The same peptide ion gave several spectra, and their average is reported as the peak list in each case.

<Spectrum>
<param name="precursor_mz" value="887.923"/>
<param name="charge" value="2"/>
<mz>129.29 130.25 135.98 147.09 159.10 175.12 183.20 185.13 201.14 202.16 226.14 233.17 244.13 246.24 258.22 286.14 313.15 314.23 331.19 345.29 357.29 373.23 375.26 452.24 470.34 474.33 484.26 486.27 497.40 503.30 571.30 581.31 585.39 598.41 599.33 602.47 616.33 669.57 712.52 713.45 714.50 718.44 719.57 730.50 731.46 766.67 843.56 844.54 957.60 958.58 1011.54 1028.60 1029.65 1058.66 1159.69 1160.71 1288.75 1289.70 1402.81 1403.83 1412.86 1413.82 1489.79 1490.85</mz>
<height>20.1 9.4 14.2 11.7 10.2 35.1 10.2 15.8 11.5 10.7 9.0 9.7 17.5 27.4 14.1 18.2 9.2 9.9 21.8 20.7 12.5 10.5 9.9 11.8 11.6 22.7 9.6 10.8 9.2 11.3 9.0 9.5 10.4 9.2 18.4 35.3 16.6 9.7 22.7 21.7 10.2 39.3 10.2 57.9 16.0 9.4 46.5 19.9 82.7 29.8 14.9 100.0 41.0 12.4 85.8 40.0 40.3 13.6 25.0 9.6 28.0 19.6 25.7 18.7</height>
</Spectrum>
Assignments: 175.12 is y1, 246.24 is y2, 258.22 is a3, 286.14 is b3, 345.29 is y3, 373.23 is b4, 470.34 is b5-NH3 or y8-H2O++, 474.33 is y4, 585.39 is y5-NH3, 598.41 is b6-H2O, 599.33 is b6-NH3, 602.47 is y5, 616.33 is b6, 712.52 is y6-H2O, 730.50 is y6, 731.46 is y6 isotope, 843.56 is y7, 844.54 is y7 isotope, 957.60 is y8, 958.58 is y8 isotope, 1028.60 is y9, 1029.65 is y9 isotope, 1159.69 is y10, 1160.71 is y10 isotope, 1288.75 is y11, 1289.70 is y11 isotope, 1402.81 is y12, 1403.83 is y12 isotope, 1489.79 is y13, 1490.85 is y13 isotope
Matches:
1) DGISNEMANLQQEVAR (0.99)
Modifications: none | Elemental formula: C71H119N23O28S | Calculated mass: 1773.8316 Da | Order not shown by the fragments: D1-I3

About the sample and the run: The sample under study is from Zea mays. Frag. method: HCD. Fragment masses are of low resolution, good to about 0.5 m/z.